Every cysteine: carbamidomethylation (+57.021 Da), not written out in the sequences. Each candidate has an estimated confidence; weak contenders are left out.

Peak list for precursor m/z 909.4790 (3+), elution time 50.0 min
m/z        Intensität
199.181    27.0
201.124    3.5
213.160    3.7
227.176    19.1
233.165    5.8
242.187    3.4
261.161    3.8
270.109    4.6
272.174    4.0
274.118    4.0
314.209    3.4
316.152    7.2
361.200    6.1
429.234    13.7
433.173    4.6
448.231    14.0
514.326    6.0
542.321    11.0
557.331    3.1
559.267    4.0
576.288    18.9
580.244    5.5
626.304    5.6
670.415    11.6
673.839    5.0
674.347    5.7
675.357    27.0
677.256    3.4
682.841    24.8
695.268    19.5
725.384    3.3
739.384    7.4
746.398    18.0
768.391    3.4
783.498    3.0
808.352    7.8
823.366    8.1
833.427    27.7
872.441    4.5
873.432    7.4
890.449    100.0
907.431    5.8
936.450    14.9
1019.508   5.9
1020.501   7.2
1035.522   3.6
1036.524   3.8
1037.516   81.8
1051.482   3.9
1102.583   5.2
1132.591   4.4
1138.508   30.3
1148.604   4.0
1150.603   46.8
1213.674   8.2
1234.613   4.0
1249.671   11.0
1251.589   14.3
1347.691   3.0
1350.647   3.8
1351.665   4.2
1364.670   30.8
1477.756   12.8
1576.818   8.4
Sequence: ILSDLKPGDYFDLVLFGSAVQSWR
How sure: 99%
Formula: C128H192N30O36
Cleavages seen: 17 of 23
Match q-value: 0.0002
Measured neutral mass: 2725.415 Da
Order not shown by the fragments: P7-Y10, F11-D12, W23-R24
What each peak is: 890.449 y8; 1037.516 y9; 1150.603 y10; 1364.670 b12; 833.427 y7; 199.181 a2; 675.357 y5; 682.841 b12++; 695.268 internal-PGDYFD; 227.176 b2; 576.288 y4; 746.398 y6; 448.231 y3; 429.234 b4; 1477.756 b13; 670.415 b6; 542.321 b5; 1576.818 b14; 873.432 y8-NH3; 739.384 b13++; 1020.501 y9-NH3; 316.152 internal-LSD; 361.200 y2; 514.326 a5; 1019.508 y9-H2O; 233.165 internal-LF-CO; 580.244 internal-PGDYF; 1102.583 b10; 673.839 b12-H2O++; 433.173 internal-PGDY; 270.109 internal-PGD; 872.441 y8-H2O; 1132.591 y10-H2O; 274.118 internal-SW; 559.267 y4-NH3; 261.161 internal-LF; 213.160 internal-LV; 201.124 internal-LS; 242.187 internal-LK; 314.209 b3

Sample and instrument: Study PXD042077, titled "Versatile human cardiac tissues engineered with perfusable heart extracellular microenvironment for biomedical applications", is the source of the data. The specimen is from Sus scrofa domesticus. Recorded for this sample: material: decellularized heart extracellular matrix hydrogel. Proteins were subjected to digestion with trypsin. The fragmentation method was HCD, and the measurements were made on Q Exactive HF.